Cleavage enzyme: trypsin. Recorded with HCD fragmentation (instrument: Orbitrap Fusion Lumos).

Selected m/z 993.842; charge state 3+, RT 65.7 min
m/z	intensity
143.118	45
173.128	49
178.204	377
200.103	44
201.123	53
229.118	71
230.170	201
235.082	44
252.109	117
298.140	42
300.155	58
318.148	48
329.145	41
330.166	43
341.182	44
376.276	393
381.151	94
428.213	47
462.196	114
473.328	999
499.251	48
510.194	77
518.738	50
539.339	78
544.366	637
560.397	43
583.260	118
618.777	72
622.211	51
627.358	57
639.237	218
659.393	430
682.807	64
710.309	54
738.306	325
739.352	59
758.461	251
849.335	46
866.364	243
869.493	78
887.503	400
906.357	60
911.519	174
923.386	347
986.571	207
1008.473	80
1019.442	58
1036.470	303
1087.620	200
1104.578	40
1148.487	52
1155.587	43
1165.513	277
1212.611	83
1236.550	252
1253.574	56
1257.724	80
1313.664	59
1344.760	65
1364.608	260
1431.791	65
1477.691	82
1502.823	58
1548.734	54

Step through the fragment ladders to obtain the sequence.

The 3+ precursor at m/z 993.842 corresponds to a neutral mass of 2978.504 Da.

The y ladder begins at 19.018 (water plus a proton) and is read from the C-terminus:
y1 376.276: +357.258 = K(+229.16)
y2 473.328: +97.052 = P
y3 544.366: +71.038 = A
y4 659.393: +115.027 = D
y5 758.461: +99.068 = V
y6 887.503: +129.042 = E
y7 986.571: +99.068 = V
y8 1087.620: +101.049 = T
y10 1257.724: +170.104 = a mass that would fit A + V, or G + L/I
y11 1344.760: +87.036 = S
y12 1431.791: +87.031 = S
y13 1502.823: +71.032 = A
End of the y ladder to MH+: 1476.69 = a stretch that the mass alone does not identify

We read the b series from the N-terminus, starting from a proton (1.007):
b2 252.109: +251.102 = a mass that would fit H + N
b3 381.151: +129.042 = E
b4 510.194: +129.043 = E
b5 639.237: +129.043 = E
b6 738.306: +99.069 = V
b7 866.364: +128.058 = Q
b8 923.386: +57.022 = G
b9 1036.470: +113.084 = L/I
b10 1165.513: +129.043 = E
b11 1236.550: +71.037 = A
b12 1364.608: +128.058 = Q
b13 1477.691: +113.083 = L/I
b14 1548.734: +71.043 = A

So far the sequence reads [gap 251.102]EEEVQGLEAQLASS[gap 170.104]TVEVDAPK(tmt), with masses in place of the unread parts. Each L may be isoleucine.

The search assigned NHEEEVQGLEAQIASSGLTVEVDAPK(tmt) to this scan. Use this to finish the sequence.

251.102 Da is NH, whose residues add up to 251.102.
170.104 Da is GL, whose residues add up to 170.106.
Whole peptide: calculated 2978.504 Da, measured 2978.504.

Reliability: 99%
Labelled peaks:
* 173.13 = TV-CO internal
* 200.10 = AQ internal
* 201.12 = TV internal
* 229.12 = EV internal
* 230.17 = intact tag
* 235.08 = b2-NH3+
* 252.11 = b2+
* 300.16 = GLE internal
* 329.15 = EAQ internal
* 330.17 = TVE internal
* 376.28 = y1+
* 381.15 = b3+
* 428.21 = QGLE internal
* 462.20 = b8++
* 473.33 = y2+
* 510.19 = b4+
* 518.74 = b9++
* 544.37 = y3+
* 583.26 = b10++
* 618.78 = b11++
* 622.21 = b5-NH3+
* 639.24 = b5+
* 659.39 = y4+
* 682.81 = b12++
* 710.31 = a6+
* 738.31 = b6+
* 739.35 = b13++
* 758.46 = y5+
* 849.34 = b7-NH3+
* 866.36 = b7+
* 869.49 = y6-H2O+
* 887.50 = y6+
* 906.36 = b8-NH3+
* 923.39 = b8+
* 986.57 = y7+
* 1008.47 = a9+
* 1019.44 = b9-NH3+
* 1036.47 = b9+
* 1087.62 = y8+
* 1148.49 = b10-NH3+
* 1165.51 = b10+
* 1236.55 = b11+
* 1257.72 = y10+
* 1344.76 = y11+
* 1364.61 = b12+
* 1431.79 = y12+
* 1477.69 = b13+
* 1502.82 = y13+
* 1548.73 = b14+